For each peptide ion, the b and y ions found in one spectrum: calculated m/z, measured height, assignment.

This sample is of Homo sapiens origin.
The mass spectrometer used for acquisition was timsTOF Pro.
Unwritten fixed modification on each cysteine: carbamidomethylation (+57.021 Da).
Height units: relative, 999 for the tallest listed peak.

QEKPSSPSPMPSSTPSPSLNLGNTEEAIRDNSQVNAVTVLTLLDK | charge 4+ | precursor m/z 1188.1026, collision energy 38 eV
570.288 465 b5
702.440 534 y6
813.377 209 b16²⁺
841.405 534 b8
902.556 999 y8
1069.498 209 b10
1272.169 697 y23²⁺
1441.663 581 b14
1654.870 906 y31²⁺

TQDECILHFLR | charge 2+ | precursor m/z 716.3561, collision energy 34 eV
435.271 581 y3
572.330 716 y4
685.414 999 y5
747.298 552 b6
798.498 477 y6
860.382 268 b7
1202.599 552 y9

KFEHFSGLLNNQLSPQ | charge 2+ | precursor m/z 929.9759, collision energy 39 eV
244.129 858 y2
331.161 999 y3
405.213 635 b3
444.245 306 y4
572.304 294 y5
686.347 588 y6
689.341 388 b5
800.390 870 y7
913.474 505 y8
946.478 106 b8
1059.562 764 b9
1083.579 881 y10
1287.648 423 b11
1317.680 411 y12
1415.707 106 b12
1528.791 212 b13
1615.823 294 b14

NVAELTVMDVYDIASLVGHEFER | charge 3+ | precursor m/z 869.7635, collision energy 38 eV
414.198 705 b4
580.273 106 y4
628.330 353 b6
629.333 458 y11²⁺
774.353 999 y6
940.946 740 y16²⁺
986.505 294 y8
990.480 740 y17²⁺
1097.546 400 y19²⁺
1162.067 681 y20²⁺
1197.586 388 y21²⁺
1257.659 341 y11

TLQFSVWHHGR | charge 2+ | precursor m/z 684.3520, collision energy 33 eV
343.198 373 b3
369.199 418 y3
506.258 671 y4
577.298 373 b5
676.366 999 b6
692.338 134 y5
862.446 328 b7
878.438 343 y7
999.505 134 b8
1025.506 328 y8
1153.565 403 y9

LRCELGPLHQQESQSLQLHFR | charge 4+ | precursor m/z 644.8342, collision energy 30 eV
322.187 72 y2
350.698 999 y5²⁺
407.240 612 y6²⁺
459.246 669 y3
538.787 942 b9²⁺
558.301 354 y9²⁺
572.330 467 y4
602.816 508 b10²⁺
622.823 403 y10²⁺
666.846 612 b11²⁺
672.350 435 b5
686.852 491 y11²⁺
700.389 774 y5
729.371 354 b6
731.367 838 b12²⁺
774.883 395 b13²⁺
813.473 451 y6
819.411 338 y13²⁺
838.912 443 b14²⁺
882.428 564 b15²⁺
900.505 201 y7
938.970 548 b16²⁺
939.508 72 b8
952.990 379 y16²⁺
1003.000 370 b17²⁺
1028.564 81 y8
1059.542 314 b18²⁺
1076.567 97 b9
1115.596 72 y9
1244.638 588 y10
1461.727 89 b12

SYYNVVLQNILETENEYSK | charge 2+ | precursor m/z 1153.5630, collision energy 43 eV
528.209 999 b4
627.277 739 b5
640.294 130 y5
726.346 984 b6
769.336 869 y6
839.430 695 b7
870.384 811 y7
967.488 290 b8
999.427 724 y8
1112.511 362 y9
1194.615 478 b10
1225.595 159 y10
1307.699 666 b11
1339.638 724 y11
1436.742 319 b12
1467.696 275 y12
1537.790 391 b13
1580.780 348 y13
1679.849 290 y14

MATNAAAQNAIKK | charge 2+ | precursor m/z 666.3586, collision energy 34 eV
304.133 619 b3
388.292 714 y3
418.175 488 b4
489.213 547 b5
560.250 226 b6
573.372 559 y5
701.430 416 y6
772.468 571 y7
843.505 333 y8
873.388 678 b9
914.542 999 y9
944.425 262 b10
1028.585 464 y10
1129.632 797 y11
1185.604 345 b12
1200.670 214 y12

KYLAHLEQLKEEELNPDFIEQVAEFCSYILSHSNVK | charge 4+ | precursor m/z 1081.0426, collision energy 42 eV
613.346 999 b5
671.347 414 y6
726.430 597 b6
897.515 621 y8
1193.573 451 y20²⁺
1242.099 329 y21²⁺
1355.663 475 y23²⁺